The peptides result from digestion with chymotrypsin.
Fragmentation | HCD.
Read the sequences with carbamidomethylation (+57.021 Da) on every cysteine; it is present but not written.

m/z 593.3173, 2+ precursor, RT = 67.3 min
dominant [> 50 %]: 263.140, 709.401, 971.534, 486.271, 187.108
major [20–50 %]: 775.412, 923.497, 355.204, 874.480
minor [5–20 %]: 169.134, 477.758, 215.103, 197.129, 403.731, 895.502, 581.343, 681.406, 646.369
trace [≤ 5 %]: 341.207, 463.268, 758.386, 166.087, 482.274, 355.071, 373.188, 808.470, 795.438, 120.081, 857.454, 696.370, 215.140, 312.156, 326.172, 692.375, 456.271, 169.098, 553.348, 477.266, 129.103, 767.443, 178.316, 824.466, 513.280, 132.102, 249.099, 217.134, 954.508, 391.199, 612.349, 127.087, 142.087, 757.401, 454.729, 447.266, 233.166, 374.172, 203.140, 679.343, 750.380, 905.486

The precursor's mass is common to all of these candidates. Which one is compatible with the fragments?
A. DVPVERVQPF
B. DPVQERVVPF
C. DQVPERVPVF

A, peptide DVPVERVQPF.

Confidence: near certain
Assigned peaks:
* 120.081 = imm F
* 166.087 = y1
* 169.134 = int(VP-CO)
* 187.108 = a2
* 197.129 = int(VP)
* 215.103 = b2
* 263.140 = y2
* 312.156 = b3
* 326.172 = int(PVE)
* 373.188 = y3-H2O
* 374.172 = y3-NH3
* 391.199 = y3
* 477.266 = y8-H2O^2
* 477.758 = y8-NH3^2
* 482.274 = int(PVER)
* 486.271 = y8^2
* 513.280 = int(ERVQ)
* 581.343 = int(PVERV)
* 646.369 = y5
* 679.343 = b6-NH3
* 696.370 = b6
* 709.401 = int(PVERVQ)
* 757.401 = y6-H2O
* 758.386 = y6-NH3
* 767.443 = a7
* 775.412 = y6
* 795.438 = b7
* 857.454 = y7-NH3
* 874.480 = y7
* 895.502 = a8
* 905.486 = b8-H2O
* 923.497 = b8
* 954.508 = y8-NH3
* 971.534 = y8